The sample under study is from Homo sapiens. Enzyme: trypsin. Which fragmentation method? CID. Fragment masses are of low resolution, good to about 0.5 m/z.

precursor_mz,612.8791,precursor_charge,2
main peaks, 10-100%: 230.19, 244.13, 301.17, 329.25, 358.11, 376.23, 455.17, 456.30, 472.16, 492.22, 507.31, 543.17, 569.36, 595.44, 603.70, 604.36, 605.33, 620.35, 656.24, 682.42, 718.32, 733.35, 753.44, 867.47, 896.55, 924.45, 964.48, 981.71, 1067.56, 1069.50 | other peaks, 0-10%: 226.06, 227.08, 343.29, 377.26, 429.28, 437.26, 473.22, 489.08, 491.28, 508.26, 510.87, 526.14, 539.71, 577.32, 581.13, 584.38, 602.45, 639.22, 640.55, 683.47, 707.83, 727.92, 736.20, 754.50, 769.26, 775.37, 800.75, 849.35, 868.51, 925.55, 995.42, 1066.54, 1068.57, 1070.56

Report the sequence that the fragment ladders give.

The precursor m/z of 612.8791 at charge 2+ translates to a neutral mass of 1223.744 Da.

We read the y series from the C-terminus, starting from water plus a proton (19.018):
y2 244.13: +225.11 = a gap, perhaps P + Q
y3 301.17: +57.04 = G
y4 358.11: +56.94 = G
y5 472.16: +114.05 = N
y6 543.17: +71.01 = A
y7 656.24: +113.07 = L/I
y8 769.26: +113.02 = L/I
Last y ion to MH+: 455.49 = a gap, perhaps E + P, or L/I + L/I, after taking off the terminal +229.16

b ions, from the N-terminus, starting at a proton (1.007):
b1 343.29: +342.28 = L/I with the terminal +229.16
b2 456.30: +113.01 = L/I
b3 569.36: +113.06 = L/I
b4 682.42: +113.06 = L/I
b5 753.44: +71.02 = A
b6 867.47: +114.03 = N
b7 924.45: +56.98 = G
b8 981.71: +57.26 = G
Mass difference, last b ion to MH+ minus H2O: 225.03 = a gap, perhaps P + Q

These singly charged ions give only part of the sequence: (+229.16)-LLLLANGG[gap 225.11]. Mass does not tell L from I, so L stands for either.

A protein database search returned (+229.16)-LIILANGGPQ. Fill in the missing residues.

PQ weighs 225.111, for the gap of 225.11.
Calculated mass 1223.744 Da; observed 1223.744 Da.

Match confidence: 99%
Annotated peaks: 244.13 [y2]; 301.17 [y3]; 358.11 [y4]; 472.16 [y5]; 543.17 [y6]; 656.24 [y7]; 769.26 [y8]; 343.29 [b1]; 456.30 [b2]; 569.36 [b3]; 682.42 [b4]; 753.44 [b5]; 867.47 [b6]; 924.45 [b7]; 981.71 [b8]; 226.06 [y2-H2O]; 455.17 [y5-NH3]; 526.14 [y6-NH3]; 639.22 [y7-NH3]; 964.48 [b8-NH3]; 603.70 [precursor-H2O++]; 473.22 [y5 isotope]; 683.47 [b4 isotope]; 754.50 [b5 isotope]; 868.51 [b6 isotope]; 925.55 [b7 isotope]